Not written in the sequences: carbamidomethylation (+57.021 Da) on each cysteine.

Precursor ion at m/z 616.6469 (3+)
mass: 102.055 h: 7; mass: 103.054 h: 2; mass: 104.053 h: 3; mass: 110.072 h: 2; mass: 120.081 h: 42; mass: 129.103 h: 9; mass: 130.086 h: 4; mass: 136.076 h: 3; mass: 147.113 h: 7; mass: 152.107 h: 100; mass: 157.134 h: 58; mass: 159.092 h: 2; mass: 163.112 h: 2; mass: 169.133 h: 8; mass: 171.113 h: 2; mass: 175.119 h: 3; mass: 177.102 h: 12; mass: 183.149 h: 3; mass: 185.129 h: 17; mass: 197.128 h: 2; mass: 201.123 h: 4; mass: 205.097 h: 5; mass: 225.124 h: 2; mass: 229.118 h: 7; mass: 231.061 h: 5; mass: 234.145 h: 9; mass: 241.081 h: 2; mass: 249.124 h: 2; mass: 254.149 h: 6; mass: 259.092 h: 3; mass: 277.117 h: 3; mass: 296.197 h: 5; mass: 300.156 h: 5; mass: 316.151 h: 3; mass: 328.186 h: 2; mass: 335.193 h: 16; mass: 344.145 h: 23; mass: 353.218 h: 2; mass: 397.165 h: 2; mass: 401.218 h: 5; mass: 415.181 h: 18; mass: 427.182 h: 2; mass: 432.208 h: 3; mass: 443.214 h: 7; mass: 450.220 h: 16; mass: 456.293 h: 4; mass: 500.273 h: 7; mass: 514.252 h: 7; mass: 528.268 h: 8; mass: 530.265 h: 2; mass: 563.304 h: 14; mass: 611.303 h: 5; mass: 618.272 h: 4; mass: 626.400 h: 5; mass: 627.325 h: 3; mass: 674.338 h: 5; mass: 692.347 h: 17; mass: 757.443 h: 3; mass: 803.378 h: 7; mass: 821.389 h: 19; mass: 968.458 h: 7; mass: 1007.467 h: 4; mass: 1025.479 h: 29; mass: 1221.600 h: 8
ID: AIDDLVK(cr)GFEELDTSK, 0.99
Mass error: -0.6 ppm
Matched intensity: 72%
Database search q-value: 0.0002
Protein: 2-dehydro-3-deoxyphosphooctonate aldolase (kdsA, Q8XDE7)
Measured neutral mass: 1846.919 Da
Stretches of unproven order: A1-I2
Matched peaks:
mass: 102.055 h: 7 annotation: Imm-E; mass: 103.054 h: 2 annotation: unknown; mass: 104.053 h: 3 annotation: unknown; mass: 110.072 h: 2 annotation: unknown; mass: 120.081 h: 42 annotation: Imm-F; mass: 129.103 h: 9 annotation: y1-H2O; mass: 130.086 h: 4 annotation: y1-NH3; mass: 136.076 h: 3 annotation: unknown; mass: 147.113 h: 7 annotation: y1; mass: 152.107 h: 100 annotation: unknown; mass: 157.134 h: 58 annotation: a2; mass: 159.092 h: 2 annotation: unknown; mass: 163.112 h: 2 annotation: unknown; mass: 169.133 h: 8 annotation: unknown; mass: 171.113 h: 2 annotation: unknown; mass: 175.119 h: 3 annotation: unknown; mass: 177.102 h: 12 annotation: internal GF-CO; mass: 183.149 h: 3 annotation: unknown; mass: 185.129 h: 17 annotation: b2; mass: 197.128 h: 2 annotation: unknown; mass: 201.123 h: 4 annotation: internal ID-CO; mass: 205.097 h: 5 annotation: internal GF; mass: 225.124 h: 2 annotation: unknown; mass: 229.118 h: 7 annotation: internal ID; mass: 231.061 h: 5 annotation: internal DD; mass: 234.145 h: 9 annotation: y2; mass: 241.081 h: 2 annotation: internal EE-H2O; mass: 249.124 h: 2 annotation: internal FE-CO; mass: 254.149 h: 6 annotation: internal K(cr)G; mass: 259.092 h: 3 annotation: internal EE; mass: 277.117 h: 3 annotation: internal FE; mass: 296.197 h: 5 annotation: internal VK(cr); mass: 300.156 h: 5 annotation: b3; mass: 316.151 h: 3 annotation: unknown; mass: 328.186 h: 2 annotation: internal DLV; mass: 335.193 h: 16 annotation: y3; mass: 344.145 h: 23 annotation: internal IDD; mass: 353.218 h: 2 annotation: internal VK(cr)G; mass: 397.165 h: 2 annotation: unknown; mass: 401.218 h: 5 annotation: internal K(cr)GF; mass: 415.181 h: 18 annotation: b4; mass: 427.182 h: 2 annotation: unknown; mass: 432.208 h: 3 annotation: y4-H2O; mass: 443.214 h: 7 annotation: internal DDLV; mass: 450.220 h: 16 annotation: y4; mass: 456.293 h: 4 annotation: unknown; mass: 500.273 h: 7 annotation: a5; mass: 514.252 h: 7 annotation: unknown; mass: 528.268 h: 8 annotation: b5; mass: 530.265 h: 2 annotation: internal K(cr)GFE; mass: 563.304 h: 14 annotation: y5; mass: 611.303 h: 5 annotation: y10^2; mass: 618.272 h: 4 annotation: unknown; mass: 626.400 h: 5 annotation: unknown; mass: 627.325 h: 3 annotation: unknown; mass: 674.338 h: 5 annotation: y6-H2O; mass: 692.347 h: 17 annotation: y6; mass: 757.443 h: 3 annotation: unknown; mass: 803.378 h: 7 annotation: y7-H2O; mass: 821.389 h: 19 annotation: y7; mass: 968.458 h: 7 annotation: y8; mass: 1007.467 h: 4 annotation: y9-H2O; mass: 1025.479 h: 29 annotation: y9; mass: 1221.600 h: 8 annotation: y10

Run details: Sampled organism(s): Escherichia coli. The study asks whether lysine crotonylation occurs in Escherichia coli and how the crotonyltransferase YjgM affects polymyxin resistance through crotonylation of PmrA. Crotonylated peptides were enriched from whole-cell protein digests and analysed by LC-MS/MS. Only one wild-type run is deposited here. Proteolysis: trypsin. Instrument and fragmentation method: Q Exactive, HCD.